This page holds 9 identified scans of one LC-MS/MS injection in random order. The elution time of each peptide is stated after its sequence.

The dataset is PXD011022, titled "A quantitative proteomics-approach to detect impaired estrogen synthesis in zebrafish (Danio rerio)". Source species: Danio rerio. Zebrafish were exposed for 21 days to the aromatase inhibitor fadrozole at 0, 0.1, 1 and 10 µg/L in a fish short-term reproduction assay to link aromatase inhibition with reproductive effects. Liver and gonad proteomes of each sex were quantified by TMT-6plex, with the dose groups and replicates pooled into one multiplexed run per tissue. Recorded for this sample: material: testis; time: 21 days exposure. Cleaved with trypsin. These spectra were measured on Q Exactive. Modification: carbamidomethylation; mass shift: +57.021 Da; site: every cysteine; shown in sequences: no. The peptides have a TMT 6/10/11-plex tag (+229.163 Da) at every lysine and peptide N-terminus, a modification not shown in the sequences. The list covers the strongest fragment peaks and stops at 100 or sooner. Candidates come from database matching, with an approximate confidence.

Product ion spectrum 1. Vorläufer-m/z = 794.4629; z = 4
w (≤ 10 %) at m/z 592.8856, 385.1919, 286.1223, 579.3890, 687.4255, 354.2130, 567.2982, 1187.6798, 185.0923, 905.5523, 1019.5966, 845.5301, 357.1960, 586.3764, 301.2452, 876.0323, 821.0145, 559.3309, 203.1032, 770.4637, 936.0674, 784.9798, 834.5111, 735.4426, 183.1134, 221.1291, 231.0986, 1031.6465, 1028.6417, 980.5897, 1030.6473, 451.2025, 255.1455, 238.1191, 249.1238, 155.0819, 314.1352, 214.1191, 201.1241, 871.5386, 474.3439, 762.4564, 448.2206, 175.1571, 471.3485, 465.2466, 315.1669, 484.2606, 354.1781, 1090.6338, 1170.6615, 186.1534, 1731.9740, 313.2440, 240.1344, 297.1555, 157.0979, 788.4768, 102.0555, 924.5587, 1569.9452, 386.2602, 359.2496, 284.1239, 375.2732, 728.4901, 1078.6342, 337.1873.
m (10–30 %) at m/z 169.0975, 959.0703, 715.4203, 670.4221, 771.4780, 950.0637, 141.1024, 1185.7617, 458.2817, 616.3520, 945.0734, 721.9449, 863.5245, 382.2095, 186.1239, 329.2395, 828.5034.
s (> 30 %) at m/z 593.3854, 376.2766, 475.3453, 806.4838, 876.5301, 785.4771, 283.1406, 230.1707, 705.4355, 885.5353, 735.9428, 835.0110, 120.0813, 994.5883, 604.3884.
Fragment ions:
m/z 102.0555: Imm-E
m/z 120.0813: Imm-F
m/z 141.1024: internal-AP-CO
m/z 155.0819: internal-PG
m/z 157.0979: internal-GV
m/z 169.0975: internal-AP
m/z 183.1134: internal-VT-H2O
m/z 185.0923: internal-TT-H2O
m/z 186.1239: internal-NV-CO
m/z 201.1241: internal-VT
m/z 203.1032: internal-TT
m/z 214.1191: internal-NV
m/z 221.1291: internal-TF-CO
m/z 230.1707: whole tag
m/z 231.0986: internal-ET
m/z 240.1344: internal-APA
m/z 249.1238: internal-TF
m/z 283.1406: internal-PAN
m/z 286.1223: internal-PGM
m/z 297.1555: internal-NVT-H2O
m/z 301.2452: a1
m/z 315.1669: internal-NVT
m/z 329.2395: b1
m/z 354.1781: internal-APAN
m/z 359.2496: y1-NH3
m/z 376.2766: y1
m/z 382.2095: internal-PANV
m/z 385.1919: internal-PGMV
m/z 458.2817: b2
m/z 471.3485: internal-LK
m/z 475.3453: y2
m/z 484.2606: internal-PGMVV
m/z 559.3309: b3
m/z 586.3764: y3-H2O
m/z 593.3854: b7++
m/z 604.3884: y3
m/z 616.3520: b4
m/z 670.4221: b9++
m/z 687.4255: y4-H2O
m/z 705.4355: y4
m/z 715.4203: b5
m/z 735.9428: b10++
m/z 785.4771: b11++
m/z 788.4768: y5-H2O
m/z 806.4838: y5
m/z 828.5034: b6
m/z 835.0110: b12++
m/z 876.5301: b13-H2O++
m/z 885.5353: b13++
m/z 905.5523: y6
m/z 950.0637: b14-H2O++
m/z 959.0703: b14++
m/z 994.5883: b15++
m/z 1019.5966: y7
m/z 1078.6342: b17++
m/z 1090.6338: y8
m/z 1170.6615: y9-NH3
m/z 1185.7617: b7
m/z 1187.6798: y9
m/z 1569.9452: b11
Top hit: VETGVLKPGMVVTFAPANVTTEVK
P(correct): 0.99
Retention time: 79.3 min

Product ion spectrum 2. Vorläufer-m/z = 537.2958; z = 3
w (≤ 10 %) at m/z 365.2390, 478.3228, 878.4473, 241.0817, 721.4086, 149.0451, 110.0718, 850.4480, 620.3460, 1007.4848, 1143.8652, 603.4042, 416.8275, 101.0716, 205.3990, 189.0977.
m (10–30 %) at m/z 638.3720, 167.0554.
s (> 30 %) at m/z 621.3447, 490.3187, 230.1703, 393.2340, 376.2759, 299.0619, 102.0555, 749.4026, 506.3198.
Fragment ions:
m/z 101.0716: Imm-Q
m/z 102.0555: Imm-E
m/z 230.1703: whole tag
m/z 365.2390: a1
m/z 376.2759: y1
m/z 393.2340: b1
m/z 478.3228: a2
m/z 490.3187: y2
m/z 506.3198: b2
m/z 603.4042: y3
m/z 621.3447: b3
m/z 721.4086: a4
m/z 749.4026: b4
m/z 850.4480: a5
m/z 878.4473: b5
m/z 1007.4848: b6
Top hit: YIDQEELNK
P(correct): 0.99
Retention time: 27.8 min

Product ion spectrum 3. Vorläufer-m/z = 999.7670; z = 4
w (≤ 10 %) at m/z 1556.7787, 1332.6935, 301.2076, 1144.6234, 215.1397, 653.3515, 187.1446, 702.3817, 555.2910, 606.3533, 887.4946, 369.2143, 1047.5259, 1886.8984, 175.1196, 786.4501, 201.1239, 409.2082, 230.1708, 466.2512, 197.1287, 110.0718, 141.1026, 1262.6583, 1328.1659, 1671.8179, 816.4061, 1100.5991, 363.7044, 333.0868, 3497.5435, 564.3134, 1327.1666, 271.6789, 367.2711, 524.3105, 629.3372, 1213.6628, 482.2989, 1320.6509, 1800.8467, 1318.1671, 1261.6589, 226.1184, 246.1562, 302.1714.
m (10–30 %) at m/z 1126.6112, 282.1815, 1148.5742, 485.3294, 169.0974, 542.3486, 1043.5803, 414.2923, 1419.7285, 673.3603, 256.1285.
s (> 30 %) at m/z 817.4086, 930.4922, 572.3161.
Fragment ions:
m/z 110.0718: Imm-H
m/z 141.1026: internal-PA-CO
m/z 169.0974: internal-PA
m/z 175.1196: y1
m/z 187.1446: internal-LT-CO
m/z 197.1287: internal-LT-H2O
m/z 201.1239: internal-IS
m/z 215.1397: internal-LT
m/z 226.1184: internal-PQ
m/z 230.1708: whole tag
m/z 246.1562: y2
m/z 256.1285: internal-SPA
m/z 282.1815: internal-PAL
m/z 301.2076: b1
m/z 302.1714: internal-TIS
m/z 333.0868: internal-GCD
m/z 369.2143: internal-ISPA
m/z 414.2923: b2
m/z 485.3294: b3
m/z 524.3105: internal-PALLE
m/z 542.3486: b4
m/z 555.2910: y5-NH3
m/z 572.3161: y5
m/z 653.3515: internal-PALLEE
m/z 673.3603: y6
m/z 702.3817: b5
m/z 786.4501: y7
m/z 817.4086: b6
m/z 887.4946: y8
m/z 930.4922: b7
m/z 1043.5803: b8
m/z 1047.5259: y9
m/z 1126.6112: b9-H2O
m/z 1144.6234: b9
m/z 1148.5742: y10
m/z 1261.6589: y11
m/z 1262.6583: y11 isotope
m/z 1318.1671: y24-NH3++
m/z 1332.6935: y12
m/z 1419.7285: y13
m/z 1556.7787: y14
m/z 1671.8179: y15
m/z 1886.8984: y17
Top hit: ALAGCDLLTISPALLEELSQDHSAITCTLTPQTAR
P(correct): 0.99
Retention time: 118.7 min

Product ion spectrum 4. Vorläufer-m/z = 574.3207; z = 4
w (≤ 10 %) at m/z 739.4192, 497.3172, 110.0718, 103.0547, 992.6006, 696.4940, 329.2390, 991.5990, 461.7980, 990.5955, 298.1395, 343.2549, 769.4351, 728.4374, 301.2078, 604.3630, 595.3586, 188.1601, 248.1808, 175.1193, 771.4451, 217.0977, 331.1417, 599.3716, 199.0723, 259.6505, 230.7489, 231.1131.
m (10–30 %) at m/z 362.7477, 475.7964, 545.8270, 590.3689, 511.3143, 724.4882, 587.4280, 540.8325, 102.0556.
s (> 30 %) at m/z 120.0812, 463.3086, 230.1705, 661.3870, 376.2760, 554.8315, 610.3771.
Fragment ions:
m/z 102.0556: Imm-E
m/z 110.0718: Imm-H
m/z 120.0812: Imm-F
m/z 230.1705: whole tag
m/z 298.1395: internal-PEA
m/z 362.7477: b2++
m/z 376.2760: y1
m/z 463.3086: y2
m/z 475.7964: b4++
m/z 511.3143: b5++
m/z 545.8270: b6-H2O++
m/z 554.8315: b6++
m/z 587.4280: b1
m/z 595.3586: b7-H2O++
m/z 604.3630: b7++
m/z 610.3771: y3
m/z 661.3870: b8++
m/z 696.4940: a2
m/z 724.4882: b2
m/z 739.4192: y4
m/z 769.4351: b10-H2O++
Top hit: KHPEASVNFSEFSK
P(correct): 0.99
Retention time: 27.3 min

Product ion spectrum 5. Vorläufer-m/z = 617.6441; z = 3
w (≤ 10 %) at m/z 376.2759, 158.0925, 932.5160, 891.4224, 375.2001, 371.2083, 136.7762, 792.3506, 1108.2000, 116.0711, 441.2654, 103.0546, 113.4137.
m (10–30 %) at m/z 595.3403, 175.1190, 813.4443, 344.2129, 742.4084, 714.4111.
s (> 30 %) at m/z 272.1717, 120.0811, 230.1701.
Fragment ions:
m/z 120.0811: Imm-F
m/z 158.0925: y1-NH3
m/z 175.1190: y1
m/z 230.1701: whole tag
m/z 272.1717: y2
m/z 344.2129: b1
m/z 441.2654: b2
m/z 595.3403: b4
m/z 714.4111: a5
m/z 742.4084: b5
m/z 792.3506: y6
m/z 813.4443: b6
m/z 891.4224: y7
Top hit: NPPGFAFVEFEDPR
P(correct): 0.99
Retention time: 78.2 min

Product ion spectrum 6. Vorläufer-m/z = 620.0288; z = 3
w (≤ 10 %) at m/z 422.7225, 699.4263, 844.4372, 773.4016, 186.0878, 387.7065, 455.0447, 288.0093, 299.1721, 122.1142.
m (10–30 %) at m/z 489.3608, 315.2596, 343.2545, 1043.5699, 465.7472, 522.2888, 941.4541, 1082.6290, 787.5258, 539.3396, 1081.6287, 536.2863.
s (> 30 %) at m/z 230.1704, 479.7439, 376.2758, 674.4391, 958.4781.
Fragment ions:
m/z 186.0878: internal-AN
m/z 230.1704: whole tag
m/z 299.1721: internal-ANL
m/z 376.2758: y1
m/z 422.7225: b5++
m/z 479.7439: b6++
m/z 489.3608: y2
m/z 536.2863: b7++
m/z 674.4391: y4
m/z 773.4016: b4
m/z 787.5258: y5
m/z 844.4372: b5
m/z 941.4541: b6-NH3
m/z 958.4781: b6
Top hit: REEEANLLGQIK
P(correct): 0.99
Retention time: 33.6 min

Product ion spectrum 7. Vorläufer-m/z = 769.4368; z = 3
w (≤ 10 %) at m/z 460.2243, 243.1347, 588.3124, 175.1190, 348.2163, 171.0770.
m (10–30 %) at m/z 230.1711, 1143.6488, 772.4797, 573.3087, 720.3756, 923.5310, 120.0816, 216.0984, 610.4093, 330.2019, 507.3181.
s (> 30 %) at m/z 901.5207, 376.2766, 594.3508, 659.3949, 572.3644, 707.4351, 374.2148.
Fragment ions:
m/z 216.0984: internal-QS
m/z 230.1711: whole tag
m/z 243.1347: internal-LE
m/z 376.2766: y1
m/z 460.2243: internal-QLSM
m/z 507.3181: y2
m/z 572.3644: b3
m/z 594.3508: y3
m/z 659.3949: b4
m/z 707.4351: y4
m/z 772.4797: b5
m/z 901.5207: b6
m/z 1143.6488: b8
Top hit: TLQSLEIELQSQLSMK
P(correct): 0.99
Retention time: 117.2 min

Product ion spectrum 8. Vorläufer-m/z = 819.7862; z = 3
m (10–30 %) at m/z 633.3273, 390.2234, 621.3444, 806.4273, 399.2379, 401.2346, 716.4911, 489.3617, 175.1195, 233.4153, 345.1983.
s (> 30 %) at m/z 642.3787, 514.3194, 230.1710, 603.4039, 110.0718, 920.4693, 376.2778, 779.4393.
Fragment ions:
m/z 110.0718: Imm-H
m/z 230.1710: whole tag
m/z 376.2778: y1
m/z 390.2234: b5++
m/z 401.2346: b2
m/z 489.3617: y2
m/z 514.3194: b3
m/z 603.4039: y3
m/z 633.3273: b9++
m/z 642.3787: b4
m/z 716.4911: y4
m/z 779.4393: b5
Top hit: GNIQHQTQEYEALLNIK
P(correct): 0.99
Retention time: 66.0 min

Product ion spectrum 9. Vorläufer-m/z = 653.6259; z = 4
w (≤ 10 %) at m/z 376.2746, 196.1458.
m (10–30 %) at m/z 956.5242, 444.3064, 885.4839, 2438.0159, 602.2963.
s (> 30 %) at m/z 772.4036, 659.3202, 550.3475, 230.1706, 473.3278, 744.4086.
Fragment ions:
m/z 230.1706: whole tag
m/z 376.2746: y1
m/z 444.3064: y4++
m/z 473.3278: y2
m/z 550.3475: y6++
m/z 602.2963: b4
m/z 659.3202: b5
m/z 744.4086: a6
m/z 772.4036: b6
m/z 885.4839: b7
m/z 956.5242: b8
Top hit: DAGEGLLAVQITDPDGKPK
P(correct): 0.99
Retention time: 54.2 min